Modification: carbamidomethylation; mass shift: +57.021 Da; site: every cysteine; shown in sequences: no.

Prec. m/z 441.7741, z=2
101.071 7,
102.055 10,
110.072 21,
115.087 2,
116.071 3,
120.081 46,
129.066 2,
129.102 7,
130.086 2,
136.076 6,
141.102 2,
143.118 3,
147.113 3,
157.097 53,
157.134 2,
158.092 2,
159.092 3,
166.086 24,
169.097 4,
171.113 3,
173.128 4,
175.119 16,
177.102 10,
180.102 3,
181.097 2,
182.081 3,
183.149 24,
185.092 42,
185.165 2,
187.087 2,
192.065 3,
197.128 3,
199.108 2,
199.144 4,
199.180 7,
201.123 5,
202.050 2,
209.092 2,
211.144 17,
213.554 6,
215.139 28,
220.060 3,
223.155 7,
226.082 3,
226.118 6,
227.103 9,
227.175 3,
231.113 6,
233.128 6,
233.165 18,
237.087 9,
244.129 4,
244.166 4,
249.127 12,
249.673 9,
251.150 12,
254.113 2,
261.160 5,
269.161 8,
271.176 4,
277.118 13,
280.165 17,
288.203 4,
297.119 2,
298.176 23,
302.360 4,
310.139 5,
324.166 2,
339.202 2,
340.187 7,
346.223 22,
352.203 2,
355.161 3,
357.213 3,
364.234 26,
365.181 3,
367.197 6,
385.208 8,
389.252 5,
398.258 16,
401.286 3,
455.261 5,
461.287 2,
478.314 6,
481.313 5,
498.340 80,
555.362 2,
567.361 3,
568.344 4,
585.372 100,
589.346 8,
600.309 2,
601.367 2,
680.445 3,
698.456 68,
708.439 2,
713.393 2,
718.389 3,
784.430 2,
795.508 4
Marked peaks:
mz,ion
175.119,y1
288.203,y2
401.286,y3
498.340,y4
249.673,y4(2+)
585.372,y5
698.456,y6
795.508,y7
398.258,y7(2+)
185.092,b2
298.176,b3
385.208,b4
158.092,y1-NH3
271.176,y2-NH3
481.313,y4-NH3
567.361,y5-H2O
568.344,y5-NH3
680.445,y6-H2O
389.252,y7-H2O(2+)
280.165,b3-H2O
367.197,b4-H2O
157.097,a2
357.213,a4
173.128,LS-CO internal
183.149,PL-CO internal
199.180,IL-CO internal
201.123,LS internal
211.144,PL internal
227.175,IL internal
Peptide: SPLSPILR, probability 0.99
Molecular formula: C40H71N11O11; Calculated mass: 881.5335 Da; Mass error: +0.2 ppm; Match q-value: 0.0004

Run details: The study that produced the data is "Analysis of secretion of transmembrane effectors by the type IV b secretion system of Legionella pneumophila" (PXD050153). In terms of species, the sample is from Legionella pneumophila. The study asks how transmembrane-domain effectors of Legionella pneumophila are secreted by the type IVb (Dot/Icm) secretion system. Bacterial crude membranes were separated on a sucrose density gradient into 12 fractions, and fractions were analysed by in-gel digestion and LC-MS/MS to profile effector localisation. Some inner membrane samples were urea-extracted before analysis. The protease here was trypsin. Fragmentation by HCD; spectra measured on Q Exactive.